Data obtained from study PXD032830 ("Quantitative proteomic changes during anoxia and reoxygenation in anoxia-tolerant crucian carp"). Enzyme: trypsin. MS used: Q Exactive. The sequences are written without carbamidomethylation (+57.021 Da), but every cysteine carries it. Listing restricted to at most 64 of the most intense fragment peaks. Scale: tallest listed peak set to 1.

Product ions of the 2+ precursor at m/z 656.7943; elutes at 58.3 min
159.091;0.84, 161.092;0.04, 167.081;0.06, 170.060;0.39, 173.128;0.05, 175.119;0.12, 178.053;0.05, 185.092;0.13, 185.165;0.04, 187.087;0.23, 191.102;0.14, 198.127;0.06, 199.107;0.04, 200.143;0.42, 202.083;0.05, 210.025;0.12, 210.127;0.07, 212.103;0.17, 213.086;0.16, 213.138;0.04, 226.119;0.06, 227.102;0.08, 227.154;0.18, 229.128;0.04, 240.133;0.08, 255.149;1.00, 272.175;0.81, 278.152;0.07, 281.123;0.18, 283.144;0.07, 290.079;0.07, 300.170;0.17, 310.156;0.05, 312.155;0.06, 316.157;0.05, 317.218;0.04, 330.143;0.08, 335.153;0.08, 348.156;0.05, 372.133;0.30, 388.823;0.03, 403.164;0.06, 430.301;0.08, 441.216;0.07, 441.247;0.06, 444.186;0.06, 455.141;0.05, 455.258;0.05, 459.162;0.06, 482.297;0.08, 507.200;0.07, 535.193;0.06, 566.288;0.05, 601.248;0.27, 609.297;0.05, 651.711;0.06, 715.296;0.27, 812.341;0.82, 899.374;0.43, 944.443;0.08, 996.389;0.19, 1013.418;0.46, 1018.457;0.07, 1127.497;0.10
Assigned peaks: 278.152 -> y2 +MK | 441.216 -> y3 +Y | 601.248 -> y4 +C | 715.296 -> y5 +N | 812.341 -> y6 +P | 899.374 -> y7 +S | 1013.418 -> y8 +N | 300.170 -> b2 +WL | 996.389 -> y8-NH3 | 272.175 -> a2 | 167.081 -> int SP-H2O | 185.092 -> int SP | 202.083 -> int NS | 212.103 -> int PN | 372.133 -> int PNC | 455.141 -> int CYM | 459.162 -> int SPNC | 535.193 -> int PNCY | 159.091 -> immonium W
Plausible peptides:
1. WLNSPNCYMK (99%)
Explained intensity: 51%; Bond coverage: 7 of 9; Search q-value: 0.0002; Stretches of unproven order: W1-L2, M9-K10